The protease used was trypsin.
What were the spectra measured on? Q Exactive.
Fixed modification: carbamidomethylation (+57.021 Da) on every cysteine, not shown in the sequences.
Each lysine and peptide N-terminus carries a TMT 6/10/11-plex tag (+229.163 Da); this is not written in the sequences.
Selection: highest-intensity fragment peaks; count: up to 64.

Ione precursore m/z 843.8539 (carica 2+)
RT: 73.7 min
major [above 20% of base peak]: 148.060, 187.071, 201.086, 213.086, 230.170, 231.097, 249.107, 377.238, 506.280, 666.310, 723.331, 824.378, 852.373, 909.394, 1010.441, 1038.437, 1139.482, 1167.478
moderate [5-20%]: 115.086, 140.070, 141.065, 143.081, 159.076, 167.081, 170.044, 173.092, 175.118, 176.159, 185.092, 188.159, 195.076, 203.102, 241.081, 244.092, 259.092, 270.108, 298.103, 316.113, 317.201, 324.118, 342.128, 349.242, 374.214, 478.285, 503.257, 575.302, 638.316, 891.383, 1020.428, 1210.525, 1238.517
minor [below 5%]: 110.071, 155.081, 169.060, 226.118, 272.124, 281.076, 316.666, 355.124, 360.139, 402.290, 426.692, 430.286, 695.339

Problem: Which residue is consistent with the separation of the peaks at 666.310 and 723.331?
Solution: That is a gap of 57.021, so it matches glycine (G) (residue mass 57.021).

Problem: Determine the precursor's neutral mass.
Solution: (m/z − 1.00728) × 2 = 1685.693 Da.

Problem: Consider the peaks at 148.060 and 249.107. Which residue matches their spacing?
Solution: A gap of 101.047 fits threonine (T), residue mass 101.048.

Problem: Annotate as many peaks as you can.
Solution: y1 +E 148.06; y2 +T 249.11; b1 +F 377.24; b2 +E 506.28; b3 +C 666.31; b4 +G 723.33; b5 +E 852.37; b6 +G 909.39; b7 +E 1038.44; b8 +E 1167.48; b9 +A 1238.52; y2-H2O 231.10; y3-H2O 360.14; b6-H2O 891.38; b7-H2O 1020.43; a1 349.24; a2 478.29; a3 638.32; a4 695.34; a5 824.38; a7 1010.44; a8 1139.48; a9 1210.53; internal AA-CO 115.09; internal AA 143.08; internal GE-CO 159.08; internal GE-H2O 169.06; internal EA-CO 173.09; internal GE 187.07; internal EA 201.09; internal EE-H2O 241.08; internal GEG 244.09; internal EE 259.09; internal EAA 272.12; internal EGE-H2O 298.10; internal EGE 316.11; whole tag 230.17

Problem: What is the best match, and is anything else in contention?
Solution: FECGEGEEAAETE
Est. probability: 99%

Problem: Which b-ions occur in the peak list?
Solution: b1, b2, b3, b4, b5, b6, b7, b8 and b9.

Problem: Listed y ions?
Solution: y1 and y2.

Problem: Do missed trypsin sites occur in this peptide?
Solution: It has none.

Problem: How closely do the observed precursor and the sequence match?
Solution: With a calculated m/z of 843.8538, the error comes to +0.2 ppm.